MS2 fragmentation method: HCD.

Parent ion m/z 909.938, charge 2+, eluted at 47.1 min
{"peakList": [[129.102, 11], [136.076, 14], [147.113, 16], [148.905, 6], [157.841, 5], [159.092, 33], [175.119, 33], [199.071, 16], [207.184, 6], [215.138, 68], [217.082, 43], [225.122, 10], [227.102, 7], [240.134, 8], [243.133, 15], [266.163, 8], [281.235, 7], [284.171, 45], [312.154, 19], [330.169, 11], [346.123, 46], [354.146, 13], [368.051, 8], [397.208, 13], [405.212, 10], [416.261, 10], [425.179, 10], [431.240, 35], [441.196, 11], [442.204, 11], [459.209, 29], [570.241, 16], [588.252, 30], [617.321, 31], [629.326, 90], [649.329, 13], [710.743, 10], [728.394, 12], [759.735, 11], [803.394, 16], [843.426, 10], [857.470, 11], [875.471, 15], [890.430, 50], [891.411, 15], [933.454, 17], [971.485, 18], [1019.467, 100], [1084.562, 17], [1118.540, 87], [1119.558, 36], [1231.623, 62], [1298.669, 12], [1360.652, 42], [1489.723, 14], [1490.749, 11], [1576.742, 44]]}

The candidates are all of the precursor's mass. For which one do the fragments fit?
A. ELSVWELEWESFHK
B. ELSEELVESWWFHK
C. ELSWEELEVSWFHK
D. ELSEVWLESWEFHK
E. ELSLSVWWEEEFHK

B, namely ELSEELVESWWFHK. Matched b and y ions by option: 7 for A, 16 for B, 8 for C, 9 for D and 7 for E.

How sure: near certain
Fragment matches: {"129.102": "y1-H2O", "147.113": "y1", "159.092": "Imm-W", "199.071": "int SE-H2O", "215.138": "a2", "217.082": "int SE", "225.122": "b2-H2O", "243.133": "b2", "266.163": "y2-H2O", "284.171": "y2", "312.154": "b3-H2O", "330.169": "b3", "346.123": "int SEE", "431.240": "y3", "441.196": "b4-H2O", "459.209": "b4", "570.241": "b5-H2O", "588.252": "b5", "617.321": "y4", "803.394": "y5", "890.430": "y6", "1019.467": "y7", "1118.540": "y8", "1231.623": "y9", "1360.652": "y10", "1489.723": "y11", "1576.742": "y12"}